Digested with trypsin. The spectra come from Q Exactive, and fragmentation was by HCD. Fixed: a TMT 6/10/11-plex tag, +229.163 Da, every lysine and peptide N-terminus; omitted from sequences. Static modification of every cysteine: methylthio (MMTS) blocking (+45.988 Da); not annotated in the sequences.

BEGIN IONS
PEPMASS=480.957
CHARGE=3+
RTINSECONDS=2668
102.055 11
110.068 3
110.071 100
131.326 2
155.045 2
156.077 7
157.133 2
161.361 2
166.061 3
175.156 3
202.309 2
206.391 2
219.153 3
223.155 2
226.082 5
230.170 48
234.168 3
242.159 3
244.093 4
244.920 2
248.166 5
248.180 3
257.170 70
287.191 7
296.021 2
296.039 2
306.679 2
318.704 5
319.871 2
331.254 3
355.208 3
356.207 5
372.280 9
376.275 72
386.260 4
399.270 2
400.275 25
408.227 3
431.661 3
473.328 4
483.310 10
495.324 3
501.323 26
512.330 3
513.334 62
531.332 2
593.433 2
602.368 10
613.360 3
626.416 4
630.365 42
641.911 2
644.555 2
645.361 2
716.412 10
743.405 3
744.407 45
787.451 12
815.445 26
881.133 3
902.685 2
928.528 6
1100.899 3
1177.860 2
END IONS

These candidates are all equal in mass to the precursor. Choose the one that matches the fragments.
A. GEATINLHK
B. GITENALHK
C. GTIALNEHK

(B)
Per candidate, the matched b and y ions number 7 for A, 11 for B and 6 for C.

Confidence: almost certain
Identified fragments: 102.055 -> immonium E, 110.071 -> immonium H, 226.082 -> int. EN-H2O, 230.170 -> cleaved tag, 244.093 -> int. EN, 257.170 -> y2^2+, 287.191 -> b1, 372.280 -> a2, 376.275 -> y1, 400.275 -> b2, 473.328 -> a3, 483.310 -> b3-H2O, 495.324 -> y2-H2O, 501.323 -> b3, 513.334 -> y2, 602.368 -> a4, 626.416 -> y3, 630.365 -> b4, 716.412 -> a5, 744.407 -> b5, 787.451 -> a6, 815.445 -> b6, 928.528 -> b7